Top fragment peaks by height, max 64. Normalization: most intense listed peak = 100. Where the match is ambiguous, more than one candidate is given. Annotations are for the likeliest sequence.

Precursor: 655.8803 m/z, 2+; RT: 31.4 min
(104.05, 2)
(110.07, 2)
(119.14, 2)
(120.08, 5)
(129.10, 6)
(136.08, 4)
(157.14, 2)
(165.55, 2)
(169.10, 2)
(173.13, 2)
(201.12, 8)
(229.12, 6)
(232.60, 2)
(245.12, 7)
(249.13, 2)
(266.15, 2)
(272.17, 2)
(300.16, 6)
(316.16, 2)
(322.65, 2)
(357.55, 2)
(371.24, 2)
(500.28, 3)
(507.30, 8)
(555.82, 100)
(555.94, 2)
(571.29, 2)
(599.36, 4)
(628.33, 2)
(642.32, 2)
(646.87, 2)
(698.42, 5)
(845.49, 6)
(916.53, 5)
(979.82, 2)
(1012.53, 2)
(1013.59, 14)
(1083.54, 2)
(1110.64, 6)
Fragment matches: 272.17 (y2), 371.24 (y3), 500.28 (y4), 599.36 (y5), 698.42 (y6), 845.49 (y7), 916.53 (y8), 1013.59 (y9), 507.30 (y9(2+)), 1110.64 (y10), 555.82 (y10(2+)), 201.12 (b2), 173.13 (a2), 646.87 (parent-H2O(2+)), 169.10 (int(PA)), 229.12 (int(VE)), 266.15 (int(PPA)), 120.08 (immonium F)
Best candidate: VTPPAFVVEVPR
Confidence: 99%
PTMs: none; Elemental formula: C62H99N15O16; Calculated monoisotopic mass: 1309.7394 Da; Error: +5.1 ppm; Bond coverage: 9 of 11; Peptide ends: one end was not made by the enzyme; Order not fixed by the main ion series: V1-T2, P11-R12

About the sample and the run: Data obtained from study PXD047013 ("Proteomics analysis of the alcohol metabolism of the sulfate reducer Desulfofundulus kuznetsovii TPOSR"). The sample was obtained from Desulfofundulus sp. TPOSR. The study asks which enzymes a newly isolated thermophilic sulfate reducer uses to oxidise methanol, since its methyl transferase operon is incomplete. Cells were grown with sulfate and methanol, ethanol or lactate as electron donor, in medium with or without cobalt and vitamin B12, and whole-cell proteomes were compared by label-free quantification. Recorded for this sample: strain: TPOSR (DSM 110707); genome: GCF_011393055.1; material: cells; treatment: methanol (20 mM) as electron donor; time: mid-exponential phase. Cleavage enzyme: trypsin. The measurements used Orbitrap Exploris 480 as the mass spectrometer and HCD for fragmentation.